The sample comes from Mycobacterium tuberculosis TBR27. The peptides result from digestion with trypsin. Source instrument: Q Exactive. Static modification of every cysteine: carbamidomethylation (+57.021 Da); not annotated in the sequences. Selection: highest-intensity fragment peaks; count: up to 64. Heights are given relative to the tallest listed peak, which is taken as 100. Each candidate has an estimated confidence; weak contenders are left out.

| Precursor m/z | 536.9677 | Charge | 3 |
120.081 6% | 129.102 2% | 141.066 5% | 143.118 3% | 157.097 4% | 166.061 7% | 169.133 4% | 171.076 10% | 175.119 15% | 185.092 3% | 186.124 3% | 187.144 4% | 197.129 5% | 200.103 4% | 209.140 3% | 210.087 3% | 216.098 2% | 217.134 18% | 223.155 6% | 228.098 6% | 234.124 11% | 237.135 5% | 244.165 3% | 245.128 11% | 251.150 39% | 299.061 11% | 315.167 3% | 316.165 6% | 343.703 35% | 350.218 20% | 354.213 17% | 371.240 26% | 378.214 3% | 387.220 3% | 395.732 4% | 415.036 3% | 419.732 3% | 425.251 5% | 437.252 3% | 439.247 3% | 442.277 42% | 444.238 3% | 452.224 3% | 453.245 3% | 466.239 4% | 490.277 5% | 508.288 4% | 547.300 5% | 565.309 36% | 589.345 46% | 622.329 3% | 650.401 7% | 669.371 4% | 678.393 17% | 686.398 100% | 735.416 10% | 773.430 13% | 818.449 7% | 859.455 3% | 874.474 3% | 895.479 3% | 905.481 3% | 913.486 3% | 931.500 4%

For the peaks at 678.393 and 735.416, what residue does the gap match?
The residue matching the gap of 57.023 is glycine (G), residue mass 57.021.

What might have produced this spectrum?
LHVSAGIGTSPFAPVR
Match confidence: high, 99%

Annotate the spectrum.
y6 at 686.40 | y5 at 589.35 | y4 at 442.28 | b2 at 251.15 | b6 at 565.31 | y6 2+ at 343.70 | y3 at 371.24 | b3 at 350.22 | int PF-CO at 217.13 | b7 at 678.39 | y3-NH3 at 354.21 | y1 at 175.12 | y7 at 773.43 | int PF at 245.13 | b8 at 735.42 | b9-H2O at 818.45 | a7 at 650.40 | immonium F at 120.08 | a2 at 223.16 | int PFA at 316.17 | b6-H2O at 547.30 | y4-NH3 at 425.25 | b5-H2O at 490.28 | int PV at 197.13 | int HV at 237.14 | y9 at 931.50 | int PV-CO at 169.13 | b5 at 508.29 | int SP-CO at 157.10 | y6-NH3 at 669.37 | b10-H2O 2+ at 453.25 | y9-H2O at 913.49 | b10-H2O at 905.48 | b4 at 437.25 | int HV-CO at 209.14 | y7 2+ at 387.22 | int VSAG at 315.17 | y8 at 874.47 | y7-H2O 2+ at 378.21 | int SP at 185.09 | y3 2+ at 186.12 | int SAG at 216.10